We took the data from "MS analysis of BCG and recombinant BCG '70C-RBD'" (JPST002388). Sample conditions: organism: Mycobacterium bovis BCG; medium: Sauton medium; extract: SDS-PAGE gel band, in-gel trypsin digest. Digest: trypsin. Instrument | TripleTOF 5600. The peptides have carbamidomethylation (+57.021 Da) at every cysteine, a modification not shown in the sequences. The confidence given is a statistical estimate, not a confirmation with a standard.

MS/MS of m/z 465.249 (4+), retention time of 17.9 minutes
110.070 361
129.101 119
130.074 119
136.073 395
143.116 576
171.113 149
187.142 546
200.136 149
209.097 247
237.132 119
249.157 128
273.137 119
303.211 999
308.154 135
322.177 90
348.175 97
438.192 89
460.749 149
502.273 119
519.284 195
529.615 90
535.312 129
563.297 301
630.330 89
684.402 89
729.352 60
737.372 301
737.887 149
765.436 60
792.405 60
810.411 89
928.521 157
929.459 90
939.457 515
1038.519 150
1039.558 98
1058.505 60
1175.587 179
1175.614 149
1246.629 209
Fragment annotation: 303.211: y2 +KR; 519.284: y4 +TD; 810.411: y6 +YQ; 939.457: y7 +E; 1038.519: y8 +V; 1175.587: y9 +H; 1246.629: y10 +A; 737.372: y12(2+) +NI; 529.615: y13(3+) +I; 563.297: y14(3+) +T; 171.113: b2 +GI; 630.330: y5-NH3; 792.405: y6-H2O; 143.116: a2; 460.749: prec-H2O(4+); 237.132: int(HV); 110.070: immonium H; 136.073: immonium Y
Proposed peptides:
1. GITINIAHVEYQTDKR | almost certain, 99%
PTMs: none
Molecular formula: C81H132N24O26
Explained intensity: 62%
Bond coverage: 10 of 15
Residues whose order the peaks leave open: G1-I2, N5-I6, Y11-Q12, T13-D14, K15-R16